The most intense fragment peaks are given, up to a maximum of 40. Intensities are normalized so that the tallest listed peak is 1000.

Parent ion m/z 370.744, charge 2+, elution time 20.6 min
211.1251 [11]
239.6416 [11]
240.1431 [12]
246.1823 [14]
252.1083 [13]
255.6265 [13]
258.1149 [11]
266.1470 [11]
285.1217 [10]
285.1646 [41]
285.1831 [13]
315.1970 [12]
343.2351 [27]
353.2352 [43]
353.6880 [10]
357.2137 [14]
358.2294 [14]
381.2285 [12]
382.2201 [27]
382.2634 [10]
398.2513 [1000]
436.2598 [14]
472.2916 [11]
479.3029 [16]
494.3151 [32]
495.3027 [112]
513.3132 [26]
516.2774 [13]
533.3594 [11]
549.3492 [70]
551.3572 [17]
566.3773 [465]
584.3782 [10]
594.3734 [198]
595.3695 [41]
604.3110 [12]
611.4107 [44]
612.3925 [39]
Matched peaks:
mz,ion
246.1823,y2
343.2351,y3
584.3782,y6
285.1646,b3
398.2513,b4
495.3027,b5
594.3734,b6
381.2285,b4-NH3
239.6416,b5-NH3^2
566.3773,a6
Candidate: RAGLPVK 98%
Mods: none
Chemical formula: C33H61N11O8
Theoretical neutral mass: 739.4705 Da
Intensity explained: 77%
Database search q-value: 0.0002
Neutral mass: 739.473 Da
Order not fixed by the main ion series: A2-G3

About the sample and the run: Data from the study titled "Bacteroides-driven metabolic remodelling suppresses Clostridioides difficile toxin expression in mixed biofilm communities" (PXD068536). Source organism: Phocaeicola dorei CL02T00C15. Protease for the digest: trypsin. Note that the instrument was timsTOF Pro.